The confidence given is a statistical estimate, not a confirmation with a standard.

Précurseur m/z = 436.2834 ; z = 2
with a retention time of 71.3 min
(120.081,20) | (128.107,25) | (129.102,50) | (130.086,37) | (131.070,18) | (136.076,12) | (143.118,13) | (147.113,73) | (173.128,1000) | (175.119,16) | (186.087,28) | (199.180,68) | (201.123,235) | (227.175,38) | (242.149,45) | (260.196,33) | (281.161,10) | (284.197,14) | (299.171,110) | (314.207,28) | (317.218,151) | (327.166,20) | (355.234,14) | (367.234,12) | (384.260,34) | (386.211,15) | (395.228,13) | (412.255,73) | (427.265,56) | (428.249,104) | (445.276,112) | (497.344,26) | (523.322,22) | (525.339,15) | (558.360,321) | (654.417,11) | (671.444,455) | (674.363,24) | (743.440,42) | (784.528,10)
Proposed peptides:
  SLILQGLK 99%
Elemental formula: C40H74N10O11
Calculated mass: 870.5539 Da
Error: -1.8 ppm
Cleavages seen: 7 of 7
Protein: Uncharacterized protein (AXG93_1881s1240, A0A176W5B2)
Neutral mass: 870.552 Da
Stretches of unproven order: none
Fragment annotation:
y1-H2O	129.102
y1-NH3	130.086
y1	147.113
a2	173.128
internal QG	186.087
internal LI-CO	199.180
b2	201.123
internal LI	227.175
internal LQ	242.149
y2	260.196
internal LQG	299.171
b3	314.207
y3	317.218
internal ILQ	355.234
internal ILQG	412.255
y4-H2O	427.265
y4-NH3	428.249
y4	445.276
y5	558.360
y6-NH3	654.417
y6	671.444
y7	784.528

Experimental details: Species: Marchantia polymorpha. Proteolytic enzyme: trypsin. Recorded with HCD fragmentation (instrument: Orbitrap Exploris 480).